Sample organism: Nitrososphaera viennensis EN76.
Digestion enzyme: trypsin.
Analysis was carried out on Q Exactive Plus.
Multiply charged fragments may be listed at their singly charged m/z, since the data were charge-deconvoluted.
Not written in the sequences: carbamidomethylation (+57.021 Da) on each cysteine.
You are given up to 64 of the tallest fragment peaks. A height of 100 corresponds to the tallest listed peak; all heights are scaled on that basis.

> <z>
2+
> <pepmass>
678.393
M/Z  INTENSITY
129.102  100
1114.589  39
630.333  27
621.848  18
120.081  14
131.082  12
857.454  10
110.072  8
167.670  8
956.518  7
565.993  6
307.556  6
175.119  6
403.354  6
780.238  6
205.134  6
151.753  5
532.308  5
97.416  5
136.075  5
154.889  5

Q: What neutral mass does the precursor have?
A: Taking the proton mass 1.00728 off the m/z and then multiplying by 2 gives 1354.771 Da.

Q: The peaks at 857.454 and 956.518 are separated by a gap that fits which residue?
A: It works out to 99.064, which fits valine (V) (residue mass 99.068).

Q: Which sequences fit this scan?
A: IKGTVNIPTWAR
Estimated confidence: 0.99

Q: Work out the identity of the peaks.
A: 175.119 is y1, 621.848 is y11(2+), 630.333 is y5, 857.454 is y7, 956.518 is y8, 1114.589 is y10

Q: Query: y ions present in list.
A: y1, y5, y7, y8, y10 and y11.

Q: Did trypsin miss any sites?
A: 1 left uncut: after K2.